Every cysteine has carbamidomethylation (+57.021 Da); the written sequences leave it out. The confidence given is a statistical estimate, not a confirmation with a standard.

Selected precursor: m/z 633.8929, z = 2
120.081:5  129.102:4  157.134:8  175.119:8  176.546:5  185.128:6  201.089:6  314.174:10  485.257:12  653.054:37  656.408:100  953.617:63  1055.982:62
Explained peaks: 175.119 y1 +R, 656.408 y6, 953.617 y9 +ALL, 185.128 b2 +AL, 314.174 b3 +E, 157.134 a2, 201.089 internal-EA
Sequence: ALEALLPLLTGR
Estimated probability: 90%
Calculated mass: 1265.7707 Da; Cleavages seen: 4 of 11; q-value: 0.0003; Source protein: HECT-type E3 ubiquitin transferase (CHLRE_01g012450v5, A0A2K3E5J0); Measured neutral mass: 1265.771 Da

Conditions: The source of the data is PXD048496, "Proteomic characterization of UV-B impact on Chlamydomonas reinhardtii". Taxon: Chlamydomonas reinhardtii. Sample details: material: cells, membrane-enriched pellet; treatment: UV-B; time: 16 h; medium: High Salt Medium. Enzymatic digestion was performed using trypsin. Instrument: Q Exactive HF.